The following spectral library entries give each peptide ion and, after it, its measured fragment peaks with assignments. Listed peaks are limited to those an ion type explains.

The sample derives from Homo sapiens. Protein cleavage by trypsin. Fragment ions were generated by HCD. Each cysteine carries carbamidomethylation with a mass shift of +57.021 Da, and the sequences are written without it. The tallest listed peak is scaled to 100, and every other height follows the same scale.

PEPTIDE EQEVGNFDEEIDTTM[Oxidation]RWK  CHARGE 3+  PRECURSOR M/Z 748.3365
'102.055' '35' (a_1)
'120.081' '33' (Imm-F)
'129.102' '29' (y_1-18)
'130.086' '24' (y_1-17)
'147.113' '33' (y_1)
'201.124' '50' (internal-EV-28)
'229.118' '39' (internal-EV)
'240.098' '100' (b_2-18)
'241.081' '10' (b_2-17)
'258.107' '10' (b_2)
'369.139' '62' (b_3-18)
'737.363' '9' (y_5)
'793.857' '23' (y_12(2+))
'838.414' '21' (y_6)
'847.387' '24' (y_14-64(2+))
'850.883' '18' (y_13(2+))
'879.393' '76' (y_14(2+))
'928.920' '19' (y_15(2+))
'953.441' '28' (y_7)
Estimated confidence: 99%

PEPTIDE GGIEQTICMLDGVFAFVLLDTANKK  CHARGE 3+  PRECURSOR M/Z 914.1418
'200.138' '33' (a_3)
'215.139' '20' (internal-TI)
'228.134' '68' (b_3)
'240.097' '34' (internal-EQ-18)
'243.133' '37' (internal-IE)
'258.108' '29' (internal-EQ)
'264.083' '21' (internal-CM-28)
'274.121' '25' (internal-IC)
'292.079' '37' (internal-CM)
'329.182' '20' (a_4)
'357.177' '40' (b_4)
'405.164' '33' (internal-ICM)
'460.289' '19' (y_4)
'520.186' '22' (internal-CMLD)
'561.335' '63' (y_5)
'568.271' '25' (b_6-18)
'586.280' '21' (b_6)
'676.371' '55' (y_6)
'681.351' '22' (b_7-18)
'789.449' '62' (y_7)
'902.532' '87' (y_8)
'1001.608' '51' (y_9)
'1148.669' '65' (y_10)
'1219.707' '56' (y_11)
'1366.768' '100' (y_12)
'1637.868' '30' (y_15)
Estimated confidence: 99%

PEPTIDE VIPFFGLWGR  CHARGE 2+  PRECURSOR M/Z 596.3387
'120.081' '100' (Imm-F)
'175.119' '40' (y_1)
'185.164' '60' (a_2)
'213.160' '14' (b_2)
'217.133' '99' (internal-PF-28)
'245.128' '50' (internal-PF)
'418.216' '9' (y_3)
'490.259' '43' (y_8(2+))
'588.322' '43' (y_5)
'735.394' '99' (y_6)
'882.461' '48' (y_7)
'979.513' '59' (y_8)
Estimated confidence: 99%

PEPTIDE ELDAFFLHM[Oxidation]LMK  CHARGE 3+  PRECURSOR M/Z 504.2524
'120.081' '100' (Imm-F)
'129.102' '15' (y_1-18)
'130.086' '14' (y_1-17)
'147.112' '26' (y_1)
'159.076' '23' (internal-DA-28)
'187.071' '18' (internal-DA)
'191.117' '16' (internal-AF-28)
'215.138' '49' (a_2)
'219.112' '11' (internal-AF)
'225.122' '49' (b_2-18)
'267.148' '27' (internal-FF-28)
'278.152' '15' (y_2)
'295.143' '17' (internal-FF)
'334.139' '30' (internal-DAF)
'338.168' '16' (y_5(2+))
'340.149' '49' (b_3-18)
'394.710' '18' (y_6(2+))
'411.186' '12' (b_4-18)
'436.245' '14' (y_7-64(2+))
'468.244' '44' (y_7(2+))
'474.273' '14' (y_4-64)
'509.779' '20' (y_8-64(2+))
'538.271' '21' (y_4)
'541.778' '44' (y_8(2+))
'577.296' '21' (y_9(2+))
'602.811' '16' (y_10-64(2+))
'611.331' '30' (y_5-64)
'634.810' '32' (y_10(2+))
'675.329' '62' (y_5)
'724.414' '26' (y_6-64)
'788.412' '42' (y_6)
'871.482' '25' (y_7-64)
'935.481' '31' (y_7)
Estimated confidence: 90%
Next best: ELDAFFLHMLM[Oxidation]K - 5%